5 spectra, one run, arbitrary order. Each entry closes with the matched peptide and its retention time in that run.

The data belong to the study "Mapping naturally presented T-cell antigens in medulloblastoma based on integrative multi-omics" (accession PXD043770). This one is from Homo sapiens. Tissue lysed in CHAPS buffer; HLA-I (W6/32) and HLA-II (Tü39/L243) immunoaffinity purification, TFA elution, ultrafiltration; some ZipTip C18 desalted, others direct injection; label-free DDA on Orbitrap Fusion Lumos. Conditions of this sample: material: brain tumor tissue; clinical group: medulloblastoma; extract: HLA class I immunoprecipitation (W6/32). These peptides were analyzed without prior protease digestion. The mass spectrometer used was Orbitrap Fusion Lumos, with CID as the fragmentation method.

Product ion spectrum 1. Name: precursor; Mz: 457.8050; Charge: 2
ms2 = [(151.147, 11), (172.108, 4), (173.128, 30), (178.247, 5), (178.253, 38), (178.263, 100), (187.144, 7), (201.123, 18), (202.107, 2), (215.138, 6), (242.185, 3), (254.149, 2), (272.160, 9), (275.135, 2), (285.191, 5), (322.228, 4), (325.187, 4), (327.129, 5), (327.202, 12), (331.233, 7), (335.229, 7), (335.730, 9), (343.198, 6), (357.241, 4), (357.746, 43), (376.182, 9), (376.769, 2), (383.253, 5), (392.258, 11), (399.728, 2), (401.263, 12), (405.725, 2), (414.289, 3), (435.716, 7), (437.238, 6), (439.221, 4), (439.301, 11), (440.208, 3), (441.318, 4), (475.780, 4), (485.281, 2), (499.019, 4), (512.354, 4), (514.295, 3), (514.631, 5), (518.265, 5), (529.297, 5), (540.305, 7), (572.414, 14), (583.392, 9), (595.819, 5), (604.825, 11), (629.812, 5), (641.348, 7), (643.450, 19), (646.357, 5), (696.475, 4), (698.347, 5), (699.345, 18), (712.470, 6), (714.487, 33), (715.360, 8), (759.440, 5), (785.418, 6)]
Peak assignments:
* 331.233 = y3
* 572.414 = y5
* 643.450 = y6
* 322.228 = y6²⁺
* 714.487 = y7
* 357.746 = y7²⁺
* 414.289 = y8²⁺
* 201.123 = b2
* 272.160 = b3
* 343.198 = b4
* 712.470 = b7
* 392.258 = b8²⁺
* 441.318 = y4-H2O
* 254.149 = b3-H2O
* 325.187 = b4-H2O
* 383.253 = b8-H2O²⁺
* 173.128 = a2
Call: SLAALKKAL
Confidence in the match: confident, 99%
RT (min): 37.3

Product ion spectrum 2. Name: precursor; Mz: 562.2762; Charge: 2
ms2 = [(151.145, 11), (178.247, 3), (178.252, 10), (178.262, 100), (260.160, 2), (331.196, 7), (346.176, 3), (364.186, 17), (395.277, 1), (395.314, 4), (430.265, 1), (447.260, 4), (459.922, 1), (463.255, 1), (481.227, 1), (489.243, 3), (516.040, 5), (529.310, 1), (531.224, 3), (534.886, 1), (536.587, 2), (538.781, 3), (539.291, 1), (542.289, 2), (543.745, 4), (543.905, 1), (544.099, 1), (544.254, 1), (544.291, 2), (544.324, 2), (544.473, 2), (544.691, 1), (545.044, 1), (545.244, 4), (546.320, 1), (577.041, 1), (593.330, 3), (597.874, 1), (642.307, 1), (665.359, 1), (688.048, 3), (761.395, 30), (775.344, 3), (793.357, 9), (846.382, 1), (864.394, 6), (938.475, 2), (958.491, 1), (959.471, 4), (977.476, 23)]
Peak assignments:
* 260.160 = y2
* 331.196 = y3
* 430.265 = y4
* 593.330 = y5
* 531.224 = b5
* 793.357 = b7
* 864.394 = b8
* 977.476 = b9
* 775.344 = b7-H2O
* 846.382 = b8-H2O
* 959.471 = b9-H2O
* 447.260 = int YVAI
Call: NTPAM[+15.9949]YVAIQ
Confidence in the match: confident, 99%
RT (min): 48.4

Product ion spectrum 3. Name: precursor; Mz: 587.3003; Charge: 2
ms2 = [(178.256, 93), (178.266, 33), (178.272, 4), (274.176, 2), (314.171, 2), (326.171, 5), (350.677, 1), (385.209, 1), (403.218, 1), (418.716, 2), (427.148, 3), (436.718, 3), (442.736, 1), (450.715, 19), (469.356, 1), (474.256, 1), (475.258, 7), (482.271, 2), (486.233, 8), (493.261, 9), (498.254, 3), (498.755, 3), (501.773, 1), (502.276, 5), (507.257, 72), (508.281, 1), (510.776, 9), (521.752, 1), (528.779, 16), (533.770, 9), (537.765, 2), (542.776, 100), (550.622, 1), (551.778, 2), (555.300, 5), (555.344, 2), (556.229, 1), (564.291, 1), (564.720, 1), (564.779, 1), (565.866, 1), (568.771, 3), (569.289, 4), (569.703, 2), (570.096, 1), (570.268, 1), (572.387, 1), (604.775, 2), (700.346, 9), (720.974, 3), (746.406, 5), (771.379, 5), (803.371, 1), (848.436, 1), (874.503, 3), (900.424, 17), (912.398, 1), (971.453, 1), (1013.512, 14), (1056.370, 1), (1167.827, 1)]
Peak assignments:
* 274.176 = y3
* 403.218 = y4
* 474.256 = y5
* 848.436 = y8
* 326.171 = b3
* 482.271 = b4
* 700.346 = b6
* 350.677 = b6²⁺
* 771.379 = b7
* 900.424 = b8
* 450.715 = b8²⁺
* 1013.512 = b9
* 507.257 = b9²⁺
* 542.776 = b10²⁺
* 385.209 = y4-H2O
* 498.254 = b9-H2O²⁺
* 533.770 = b10-H2O²⁺
* 555.300 = parent-CH4SO²⁺
* 314.171 = int AEL
* 498.755 = b9-H2O²⁺ isotope
Call: PLDRAM[+15.9949]AELAA
Confidence in the match: confident, 99%
RT (min): 37.0

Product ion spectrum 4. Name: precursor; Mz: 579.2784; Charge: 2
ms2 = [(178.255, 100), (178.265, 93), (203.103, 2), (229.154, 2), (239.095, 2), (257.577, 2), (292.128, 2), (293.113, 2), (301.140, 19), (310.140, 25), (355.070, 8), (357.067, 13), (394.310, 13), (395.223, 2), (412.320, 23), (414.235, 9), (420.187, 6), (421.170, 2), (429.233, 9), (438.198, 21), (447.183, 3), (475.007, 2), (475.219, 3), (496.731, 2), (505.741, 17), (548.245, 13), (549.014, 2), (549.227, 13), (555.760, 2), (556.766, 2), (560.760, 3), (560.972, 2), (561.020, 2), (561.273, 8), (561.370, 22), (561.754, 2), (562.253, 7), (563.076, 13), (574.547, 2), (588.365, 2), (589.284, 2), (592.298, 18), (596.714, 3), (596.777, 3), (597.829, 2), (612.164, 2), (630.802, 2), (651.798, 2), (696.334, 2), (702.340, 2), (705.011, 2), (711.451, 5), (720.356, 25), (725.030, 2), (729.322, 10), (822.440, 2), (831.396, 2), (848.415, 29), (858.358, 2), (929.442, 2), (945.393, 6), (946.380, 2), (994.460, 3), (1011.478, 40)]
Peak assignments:
* 310.140 = y2
* 438.198 = y3
* 729.322 = y5
* 858.358 = y6
* 945.393 = y7
* 429.233 = b4
* 592.298 = b5
* 720.356 = b6
* 848.415 = b7
* 1011.478 = b8
* 292.128 = y2-H2O
* 293.113 = y2-NH3
* 420.187 = y3-H2O
* 421.170 = y3-NH3
* 548.245 = y4-H2O
* 549.227 = y4-NH3
* 702.340 = b6-H2O
* 994.460 = b8-NH3
Call: LVSEYQQYQ
Confidence in the match: confident, 99%
RT (min): 40.8

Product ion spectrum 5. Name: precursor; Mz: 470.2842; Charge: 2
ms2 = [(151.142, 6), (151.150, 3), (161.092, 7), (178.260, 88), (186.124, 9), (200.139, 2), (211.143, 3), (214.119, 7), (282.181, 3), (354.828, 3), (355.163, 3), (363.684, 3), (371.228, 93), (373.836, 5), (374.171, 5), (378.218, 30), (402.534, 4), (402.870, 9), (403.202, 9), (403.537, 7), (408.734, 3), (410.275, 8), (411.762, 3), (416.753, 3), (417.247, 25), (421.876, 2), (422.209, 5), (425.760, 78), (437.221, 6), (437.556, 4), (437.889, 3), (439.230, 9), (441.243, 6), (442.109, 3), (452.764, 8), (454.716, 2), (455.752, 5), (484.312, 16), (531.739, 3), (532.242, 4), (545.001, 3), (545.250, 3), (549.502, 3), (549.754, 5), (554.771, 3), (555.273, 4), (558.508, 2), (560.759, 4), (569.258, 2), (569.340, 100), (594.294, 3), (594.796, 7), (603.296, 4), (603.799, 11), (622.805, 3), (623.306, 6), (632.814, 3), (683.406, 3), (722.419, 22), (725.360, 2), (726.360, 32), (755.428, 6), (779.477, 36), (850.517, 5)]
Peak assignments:
* 161.092 = y2
* 371.228 = y4
* 484.312 = y5
* 683.406 = y7
* 569.340 = b5
* 779.477 = b7
* 850.517 = b8
* 425.760 = b8²⁺
* 439.230 = b4-NH3
* 416.753 = b8-H2O²⁺
* 417.247 = b8-NH3²⁺
* 211.143 = int IP
* 282.181 = int PLA
* 441.243 = int QAQI
Call: KQAQIPLAA
Confidence in the match: confident, 99%
RT (min): 34.8